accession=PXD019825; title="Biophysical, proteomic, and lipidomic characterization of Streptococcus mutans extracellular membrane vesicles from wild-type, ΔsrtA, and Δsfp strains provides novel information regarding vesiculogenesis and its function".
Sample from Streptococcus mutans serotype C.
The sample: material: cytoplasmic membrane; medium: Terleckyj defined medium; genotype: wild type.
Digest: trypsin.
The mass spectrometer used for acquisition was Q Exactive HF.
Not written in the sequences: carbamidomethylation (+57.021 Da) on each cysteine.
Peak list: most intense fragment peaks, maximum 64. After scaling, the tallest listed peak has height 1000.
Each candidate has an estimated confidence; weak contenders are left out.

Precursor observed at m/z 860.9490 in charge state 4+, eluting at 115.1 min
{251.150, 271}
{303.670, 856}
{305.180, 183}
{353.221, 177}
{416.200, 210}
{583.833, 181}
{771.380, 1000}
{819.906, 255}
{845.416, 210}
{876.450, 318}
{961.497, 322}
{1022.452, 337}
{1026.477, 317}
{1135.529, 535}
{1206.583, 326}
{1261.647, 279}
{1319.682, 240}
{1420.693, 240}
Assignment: HLEFFNTHPYIAAPILGVTLALEEEKSN[Deamidated]GTK (fair)
Fragment assignments:
305.180 y_3
1022.452 y_9
1135.529 y_10
1206.583 y_11
1319.682 y_12
1420.693 y_13
251.150 b_2
1026.477 b_8
771.380 b_13^2
819.906 b_14^2
876.450 b_15^2
961.497 b_17^2